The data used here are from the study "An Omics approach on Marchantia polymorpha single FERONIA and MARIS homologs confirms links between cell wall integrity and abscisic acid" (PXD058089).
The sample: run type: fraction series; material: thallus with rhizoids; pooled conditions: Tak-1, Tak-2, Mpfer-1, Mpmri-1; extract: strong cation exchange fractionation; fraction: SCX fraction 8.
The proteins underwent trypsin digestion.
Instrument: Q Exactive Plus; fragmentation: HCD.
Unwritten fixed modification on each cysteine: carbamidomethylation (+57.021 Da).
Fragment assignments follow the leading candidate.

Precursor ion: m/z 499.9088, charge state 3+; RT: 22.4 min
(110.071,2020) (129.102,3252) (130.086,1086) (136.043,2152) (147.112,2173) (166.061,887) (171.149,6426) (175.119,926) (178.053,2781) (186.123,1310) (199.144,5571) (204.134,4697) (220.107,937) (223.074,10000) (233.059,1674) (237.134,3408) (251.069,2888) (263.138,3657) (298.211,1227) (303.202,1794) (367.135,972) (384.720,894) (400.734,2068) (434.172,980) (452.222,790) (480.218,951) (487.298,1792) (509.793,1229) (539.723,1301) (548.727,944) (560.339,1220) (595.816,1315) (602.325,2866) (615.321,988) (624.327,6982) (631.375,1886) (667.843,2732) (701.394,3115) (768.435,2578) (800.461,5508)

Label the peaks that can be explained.
y1+ (147.112), y2+ (204.134), y3+ (303.202), y6+ (560.339), y7+ (631.375), y8+ (768.435), y8++ (384.720), y10++ (509.793), y12++ (595.816), y13++ (624.327), y14++ (667.843), b2+ (251.069), b8++ (434.172), b11++ (548.727), y1-H2O+ (129.102), y1-NH3+ (130.086), y2-H2O+ (186.123), y13-H2O++ (615.321), b2-H2O+ (233.059), b11-H2O++ (539.723), a1+ (136.043), a2+ (223.074), int. VV-CO (171.149), int. VV (199.144), int. GGDH (367.135), imm. H (110.071)

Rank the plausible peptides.
M[+31.9898]SGGDHIHAGTVVGK
Conf.: fairly confident
Other contenders: n/a

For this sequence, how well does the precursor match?
Calculation gives m/z 499.9087, hence an error of +0.3 ppm.

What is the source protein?
Ribulose bisphosphate carboxylase large chain (rbcL, P06292), residues 320 to 334.